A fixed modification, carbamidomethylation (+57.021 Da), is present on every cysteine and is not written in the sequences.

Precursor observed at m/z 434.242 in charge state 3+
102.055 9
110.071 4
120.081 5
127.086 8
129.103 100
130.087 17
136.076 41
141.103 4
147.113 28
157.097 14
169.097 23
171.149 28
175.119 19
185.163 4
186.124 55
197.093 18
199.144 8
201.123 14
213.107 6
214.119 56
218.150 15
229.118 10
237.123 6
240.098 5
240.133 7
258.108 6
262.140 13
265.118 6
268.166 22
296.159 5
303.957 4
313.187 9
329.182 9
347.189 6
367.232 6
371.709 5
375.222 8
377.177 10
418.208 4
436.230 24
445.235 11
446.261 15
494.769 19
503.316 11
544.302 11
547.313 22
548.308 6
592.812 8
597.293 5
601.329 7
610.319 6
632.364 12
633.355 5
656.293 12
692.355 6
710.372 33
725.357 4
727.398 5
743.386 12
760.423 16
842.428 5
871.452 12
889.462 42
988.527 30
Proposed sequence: VNVVEQEKIDK (very high, 99%)
Modified residues: none; Calculated mass: 1299.7034 Da; Matched intensity: 64%; Precursor neutral mass: 1299.704 Da
Peak assignments: [(129.103, "y1-18"), (214.119, "b2"), (186.124, "a2"), (889.462, "y7"), (988.527, "y8"), (147.113, "y1"), (171.149, "internal VV-28"), (436.230, "y7-18^2"), (494.769, "y8^2"), (197.093, "b2-17"), (130.087, "y1-17"), (760.423, "y6"), (201.123, "internal VE-28"), (262.140, "y2"), (743.386, "y6-17"), (871.452, "y7-18"), (632.364, "y5"), (445.235, "y7^2"), (503.316, "y4"), (544.302, "y9^2"), (229.118, "internal VE"), (102.055, "imm. E"), (313.187, "b3"), (199.144, "internal VV"), (592.812, "y10-17^2"), (375.222, "y3"), (601.329, "y10^2"), (258.108, "internal EQ"), (240.098, "internal EQ-18"), (296.159, "b3-17"), (371.709, "y6-18^2")]

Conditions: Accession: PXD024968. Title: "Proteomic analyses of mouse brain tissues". Sampled organism(s): Mus musculus. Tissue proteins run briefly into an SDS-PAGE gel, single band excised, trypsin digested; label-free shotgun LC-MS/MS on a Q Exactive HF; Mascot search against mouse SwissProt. Enzymatic digestion was performed using trypsin. Instrument: Q Exactive HF (fragmentation by HCD).